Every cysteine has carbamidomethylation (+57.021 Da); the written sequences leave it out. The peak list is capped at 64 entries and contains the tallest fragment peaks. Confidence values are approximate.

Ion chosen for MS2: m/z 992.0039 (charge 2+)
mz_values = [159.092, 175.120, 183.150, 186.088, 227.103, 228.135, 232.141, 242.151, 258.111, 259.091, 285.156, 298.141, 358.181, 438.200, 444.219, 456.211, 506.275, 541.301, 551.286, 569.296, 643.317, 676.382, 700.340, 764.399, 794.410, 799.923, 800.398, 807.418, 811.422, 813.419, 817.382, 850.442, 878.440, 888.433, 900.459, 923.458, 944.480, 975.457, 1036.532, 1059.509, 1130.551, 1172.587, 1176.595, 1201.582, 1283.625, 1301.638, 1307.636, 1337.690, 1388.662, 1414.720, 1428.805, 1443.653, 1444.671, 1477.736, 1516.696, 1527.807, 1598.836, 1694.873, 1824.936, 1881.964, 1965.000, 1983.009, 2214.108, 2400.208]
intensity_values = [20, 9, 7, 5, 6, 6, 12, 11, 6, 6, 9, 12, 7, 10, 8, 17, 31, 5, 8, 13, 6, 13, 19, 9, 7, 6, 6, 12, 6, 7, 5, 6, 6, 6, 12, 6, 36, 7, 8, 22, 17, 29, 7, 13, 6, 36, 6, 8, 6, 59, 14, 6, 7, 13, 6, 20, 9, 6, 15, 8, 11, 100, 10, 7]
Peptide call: TGPEAILELDHMGLPFSR 99%
PTMs: none; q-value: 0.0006; Precursor neutral mass: 1981.993 Da; Order not fixed by the main ion series: P3-E4, G13-L14, P15-S17
Peak assignments: 175.120 = y1+, 227.103 = PE internal, 228.135 = a3+, 298.141 = PEA internal, 438.200 = b5-H2O+, 456.211 = b5+, 506.275 = y4+, 541.301 = a6+, 551.286 = b6-H2O+, 569.296 = b6+, 676.382 = y6+, 764.399 = y13++, 799.923 = y14++, 807.418 = y7+, 811.422 = b8+, 944.480 = y8+, 1059.509 = y9+, 1172.587 = y10+, 1176.595 = b11+, 1283.625 = y11-H2O+, 1301.638 = y11+, 1307.636 = b12+, 1414.720 = y12+, 1477.736 = b14+, 1527.807 = y13+, 1598.836 = y14+, 1824.936 = y16+, 1881.964 = y17+, 1983.009 = prec+

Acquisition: In terms of species, the sample is from Enterobacter cloacae. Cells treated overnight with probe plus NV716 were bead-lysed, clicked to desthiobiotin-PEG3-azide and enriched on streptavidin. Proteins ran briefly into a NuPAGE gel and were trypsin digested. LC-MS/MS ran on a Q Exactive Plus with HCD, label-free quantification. Experimental condition: strain: ATCC 23355; material: cell lysate; extract: streptavidin enrichment of click-labelled proteins. The protein sample was treated with trypsin for digestion. Measurements were performed with Q Exactive Plus as the instrument. Processing: isotope clusters collapsed and converted to charge 1; other peaks left as measured.